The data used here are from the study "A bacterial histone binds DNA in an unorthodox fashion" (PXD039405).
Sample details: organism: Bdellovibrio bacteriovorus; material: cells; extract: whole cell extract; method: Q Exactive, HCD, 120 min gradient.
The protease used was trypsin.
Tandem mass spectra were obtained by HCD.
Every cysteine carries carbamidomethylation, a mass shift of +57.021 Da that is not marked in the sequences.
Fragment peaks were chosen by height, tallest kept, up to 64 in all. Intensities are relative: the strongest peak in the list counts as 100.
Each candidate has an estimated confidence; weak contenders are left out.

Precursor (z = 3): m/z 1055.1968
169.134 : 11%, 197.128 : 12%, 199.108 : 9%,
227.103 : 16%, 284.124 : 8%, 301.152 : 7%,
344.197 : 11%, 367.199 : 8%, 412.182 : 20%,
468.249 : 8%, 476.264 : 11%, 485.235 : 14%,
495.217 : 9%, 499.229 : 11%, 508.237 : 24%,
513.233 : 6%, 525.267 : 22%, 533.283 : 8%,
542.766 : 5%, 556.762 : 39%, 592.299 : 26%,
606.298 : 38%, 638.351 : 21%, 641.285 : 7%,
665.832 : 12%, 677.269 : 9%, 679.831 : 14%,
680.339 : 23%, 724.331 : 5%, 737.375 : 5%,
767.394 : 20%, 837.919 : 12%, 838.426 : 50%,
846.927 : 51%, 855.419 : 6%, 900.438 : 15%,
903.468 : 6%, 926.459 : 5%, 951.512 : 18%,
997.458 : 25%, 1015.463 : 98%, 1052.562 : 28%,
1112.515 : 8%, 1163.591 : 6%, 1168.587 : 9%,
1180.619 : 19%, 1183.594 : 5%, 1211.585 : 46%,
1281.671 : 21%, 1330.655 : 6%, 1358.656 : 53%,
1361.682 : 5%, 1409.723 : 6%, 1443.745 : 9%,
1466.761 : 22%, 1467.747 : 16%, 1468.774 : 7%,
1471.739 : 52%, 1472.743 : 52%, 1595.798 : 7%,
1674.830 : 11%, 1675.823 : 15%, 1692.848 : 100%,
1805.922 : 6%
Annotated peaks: {"y(3)": 367.199, "y(4)": 468.249, "y(5)": 525.267, "y(6)": 638.351, "y(7)": 767.394, "y(8)": 838.426, "y(9)": 951.512, "y(10)": 1052.562, "y(11)": 1180.619, "y(12)": 1281.671, "y(13)": 1409.723, "y(14)": 1466.761, "y(15)": 1595.798, "y(16)": 1692.848, "y(16) 2+": 846.927, "y(17)": 1805.922, "y(17) 2+": 903.468, "b(5)": 476.264, "b(6)": 533.283, "b(8)": 737.375, "b(9)": 900.438, "b(10)": 1015.463, "b(10) 2+": 508.237, "b(11)": 1112.515, "b(11) 2+": 556.762, "b(12)": 1211.585, "b(12) 2+": 606.298, "b(13)": 1358.656, "b(13) 2+": 679.831, "b(14)": 1471.739, "b(22) 2+": 1163.591, "y(16)-H2O": 1674.830, "y(16)-NH3": 1675.823, "y(16)-H2O 2+": 837.919, "b(10)-H2O": 997.458, "b(10)-H2O 2+": 499.229, "a(12)": 1183.594, "a(13)": 1330.655, "a(14)": 1443.745, "internal-PV-CO": 169.134, "internal-PV": 197.128, "internal-PE-CO": 199.108, "internal-PE": 227.103, "internal-PEG": 284.124, "internal-PVF": 344.197, "internal-PEGQ": 412.182, "internal-PEGQT": 513.233, "internal-PEGQTQ": 641.285, "b(13) 2+ isotope": 680.339, "b(14) isotope": 1472.743}
Putative peptide: PAGLHGFGYDPVFIPEGQTQTLAELGTGYK [0.99]
Molecular formula: C146H215N35O44
Monoisotopic mass: 3162.5662 Da
Precursor error: +0.7 ppm
Share of listed intensity explained: 89%
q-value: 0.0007
Species: Bdellovibrio bacteriovorus
Observed mass: 3162.569 Da
Order taken from the database: P1-H5, F7-G8, G28-K30